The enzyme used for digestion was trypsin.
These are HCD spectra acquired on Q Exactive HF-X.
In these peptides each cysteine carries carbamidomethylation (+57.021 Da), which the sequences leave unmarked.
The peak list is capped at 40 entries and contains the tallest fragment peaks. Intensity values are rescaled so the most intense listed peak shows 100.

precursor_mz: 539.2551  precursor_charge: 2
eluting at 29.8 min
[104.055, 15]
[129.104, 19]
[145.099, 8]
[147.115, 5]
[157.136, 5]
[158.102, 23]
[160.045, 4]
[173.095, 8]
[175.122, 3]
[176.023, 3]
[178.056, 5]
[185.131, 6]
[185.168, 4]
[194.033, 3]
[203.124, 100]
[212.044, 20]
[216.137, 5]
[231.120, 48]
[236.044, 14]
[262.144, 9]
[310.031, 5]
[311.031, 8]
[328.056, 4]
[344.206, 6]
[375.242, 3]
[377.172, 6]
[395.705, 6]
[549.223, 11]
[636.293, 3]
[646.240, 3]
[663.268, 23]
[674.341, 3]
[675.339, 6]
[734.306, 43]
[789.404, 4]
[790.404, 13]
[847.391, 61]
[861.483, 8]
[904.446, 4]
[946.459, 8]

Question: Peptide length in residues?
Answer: 10 residues in total.

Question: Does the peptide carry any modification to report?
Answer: No, none to report.

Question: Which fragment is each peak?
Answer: M immonium (104.06) | y1-H2O (129.10) | y1 (147.12) | internal IA-CO (157.14) | internal IA (185.13) | a2 (203.12) | b2 (231.12) | y2 (262.14) | b3 (344.21) | y3 (377.17) | y5 (549.22) | y6-NH3 (646.24) | y6 (663.27) | y7 (734.31) | y8 (847.39) | y9 (946.46)

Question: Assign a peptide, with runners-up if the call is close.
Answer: MVIANGDDDK (0.99)

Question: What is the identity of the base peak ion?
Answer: Assignment for m/z 203.124: a2, i.e. the first 2 residues (MV), charge 1+, minus CO.

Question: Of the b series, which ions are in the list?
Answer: b2 and b3.

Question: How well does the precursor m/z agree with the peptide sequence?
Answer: Referenced to the computed m/z of 539.2477, the error is +13.7 ppm.